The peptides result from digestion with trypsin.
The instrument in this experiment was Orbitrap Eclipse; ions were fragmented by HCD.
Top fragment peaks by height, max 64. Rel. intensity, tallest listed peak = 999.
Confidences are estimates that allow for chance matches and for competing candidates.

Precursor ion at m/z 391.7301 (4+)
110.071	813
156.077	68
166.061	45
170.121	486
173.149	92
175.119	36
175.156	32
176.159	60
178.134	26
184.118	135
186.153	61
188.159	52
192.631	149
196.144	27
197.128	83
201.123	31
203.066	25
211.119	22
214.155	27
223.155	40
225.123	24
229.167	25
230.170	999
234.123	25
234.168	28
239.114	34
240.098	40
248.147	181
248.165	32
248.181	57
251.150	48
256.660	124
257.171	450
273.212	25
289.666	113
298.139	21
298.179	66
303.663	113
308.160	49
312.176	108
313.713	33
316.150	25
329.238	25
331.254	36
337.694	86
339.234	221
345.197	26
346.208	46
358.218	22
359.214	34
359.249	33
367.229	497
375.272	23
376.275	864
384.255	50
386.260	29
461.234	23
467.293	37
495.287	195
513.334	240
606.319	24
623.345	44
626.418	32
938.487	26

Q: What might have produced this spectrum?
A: {"(tmt)-HQQLSDLHK(tmt)": "99%"}

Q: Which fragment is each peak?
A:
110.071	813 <imm H>
156.077	68 <?>
166.061	45 <?>
170.121	486 <?>
173.149	92 <?>
175.119	36 <?>
175.156	32 <?>
176.159	60 <?>
178.134	26 <?>
184.118	135 <b1++>
186.153	61 <?>
188.159	52 <?>
192.631	149 <?>
196.144	27 <?>
197.128	83 <?>
201.123	31 <internal LS>
203.066	25 <internal SD>
211.119	22 <?>
214.155	27 <?>
223.155	40 <internal LH-CO>
225.123	24 <?>
229.167	25 <?>
230.170	999 <whole tag>
234.123	25 <?>
234.168	28 <?>
239.114	34 <?>
240.098	40 <?>
248.147	181 <b2++>
248.165	32 <?>
248.181	57 <?>
251.150	48 <internal LH>
256.660	124 <?>
257.171	450 <y2++>
273.212	25 <?>
289.666	113 <?>
298.139	21 <internal LSD-H2O>
298.179	66 <?>
303.663	113 <b3-NH3++>
308.160	49 <?>
312.176	108 <b3++>
313.713	33 <y3++>
316.150	25 <internal LSD>
329.238	25 <?>
331.254	36 <?>
337.694	86 <?>
339.234	221 <a1>
345.197	26 <?>
346.208	46 <?>
358.218	22 <?>
359.214	34 <?>
359.249	33 <y1-NH3>
367.229	497 <b1>
375.272	23 <?>
376.275	864 <y1>
384.255	50 <?>
386.260	29 <?>
461.234	23 <b6-NH3++>
467.293	37 <a2>
495.287	195 <b2>
513.334	240 <y2>
606.319	24 <b3-NH3>
623.345	44 <b3>
626.418	32 <y3>
938.487	26 <b6>

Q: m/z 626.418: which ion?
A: m/z: 626.418 | Ion: y3 | Description: the last 3 residues (LHK), charge 1+

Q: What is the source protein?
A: RNA-binding protein 5 (Rbm5, Q91YE7), residues 665 to 673 (shared; other genes: 1).